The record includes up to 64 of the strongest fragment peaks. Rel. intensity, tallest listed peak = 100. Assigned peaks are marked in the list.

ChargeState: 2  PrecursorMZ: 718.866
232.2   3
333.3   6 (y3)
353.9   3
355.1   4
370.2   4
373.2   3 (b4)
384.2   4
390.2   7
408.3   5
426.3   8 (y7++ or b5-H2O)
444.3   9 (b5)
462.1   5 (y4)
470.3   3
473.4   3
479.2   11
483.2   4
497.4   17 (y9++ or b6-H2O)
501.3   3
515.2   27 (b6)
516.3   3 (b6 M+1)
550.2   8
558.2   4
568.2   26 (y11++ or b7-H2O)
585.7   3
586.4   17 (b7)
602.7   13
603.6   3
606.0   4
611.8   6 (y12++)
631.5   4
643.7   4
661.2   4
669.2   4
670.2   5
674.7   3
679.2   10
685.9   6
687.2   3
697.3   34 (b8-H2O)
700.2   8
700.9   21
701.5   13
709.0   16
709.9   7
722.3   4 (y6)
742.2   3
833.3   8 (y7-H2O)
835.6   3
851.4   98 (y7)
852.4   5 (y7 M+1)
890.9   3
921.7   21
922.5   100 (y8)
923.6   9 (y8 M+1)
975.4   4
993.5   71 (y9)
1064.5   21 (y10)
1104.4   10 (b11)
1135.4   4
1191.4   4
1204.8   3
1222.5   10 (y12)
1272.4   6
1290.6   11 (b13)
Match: LTSAAAAEPYESVK
Assignment confidence: secure, 99%
Elemental formula: C63H101N15O23; Explained intensity: 67%; Cleavages seen: 9 of 13; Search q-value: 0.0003; Precursor neutral mass: 1435.717 Da; Order not fixed by the main ion series: L1-T2, S3-A4, P9-Y10, S12-V13

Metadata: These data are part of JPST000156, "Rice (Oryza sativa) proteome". Sample species: Oryza sativa. The sample: material: undifferentiated cultured cells; extract: tryptic digest. Protease for the digest: trypsin. Data acquired on LTQ Orbitrap. MS2 resolution: low (0.5 m/z tolerance).